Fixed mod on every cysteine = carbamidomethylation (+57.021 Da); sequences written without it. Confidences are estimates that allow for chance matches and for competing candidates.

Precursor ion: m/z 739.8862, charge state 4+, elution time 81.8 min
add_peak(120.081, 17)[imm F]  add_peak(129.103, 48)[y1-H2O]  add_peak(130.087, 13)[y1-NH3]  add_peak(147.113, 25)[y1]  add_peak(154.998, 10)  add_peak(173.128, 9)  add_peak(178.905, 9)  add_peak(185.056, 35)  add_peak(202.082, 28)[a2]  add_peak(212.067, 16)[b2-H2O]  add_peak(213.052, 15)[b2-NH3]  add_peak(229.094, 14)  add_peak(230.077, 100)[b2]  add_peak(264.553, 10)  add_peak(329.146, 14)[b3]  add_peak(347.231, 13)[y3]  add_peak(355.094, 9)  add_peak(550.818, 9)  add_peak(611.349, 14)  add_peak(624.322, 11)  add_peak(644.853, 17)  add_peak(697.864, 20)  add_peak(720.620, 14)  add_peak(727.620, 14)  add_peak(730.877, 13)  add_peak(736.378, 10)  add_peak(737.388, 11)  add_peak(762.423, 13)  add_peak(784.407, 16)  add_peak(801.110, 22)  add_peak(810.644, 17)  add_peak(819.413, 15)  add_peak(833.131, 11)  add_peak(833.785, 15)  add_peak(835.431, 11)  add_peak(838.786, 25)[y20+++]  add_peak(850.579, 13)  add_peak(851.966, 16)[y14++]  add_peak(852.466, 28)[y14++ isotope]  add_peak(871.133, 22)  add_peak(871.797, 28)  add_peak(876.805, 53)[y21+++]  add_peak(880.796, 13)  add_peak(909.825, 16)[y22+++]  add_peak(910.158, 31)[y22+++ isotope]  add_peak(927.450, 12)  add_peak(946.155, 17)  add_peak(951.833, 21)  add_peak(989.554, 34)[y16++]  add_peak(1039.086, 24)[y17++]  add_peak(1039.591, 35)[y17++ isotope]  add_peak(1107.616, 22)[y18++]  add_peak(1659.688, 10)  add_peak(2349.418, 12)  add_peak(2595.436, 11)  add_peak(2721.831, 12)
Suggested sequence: DNVNNWHVFKNVCERTQNKLLSLK
Probability: 90%
Elemental formula: C129H206N40O38S | Theoretical neutral mass: 2955.5137 Da | Backbone bonds with an ion: 9 of 23 | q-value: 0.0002 | Protein: Zinc finger protein Xfin-like (LOC113504581, A0A7E5WRG6) | Protein positions: 64-87 | Precursor neutral mass: 2955.516 Da

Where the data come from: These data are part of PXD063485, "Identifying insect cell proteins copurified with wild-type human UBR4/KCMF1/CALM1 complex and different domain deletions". Material from Trichoplusia ni was analysed. The sample: strain: High Five cells; material: purified recombinant human UBR4/KCMF1/CALM1 complex with copurified insect proteins; extract: HisTrap affinity and size-exclusion purification. Digestion of the proteins employed Asp-N. Mass spectrometer: Orbitrap Exploris 480. Fragmentation method: HCD.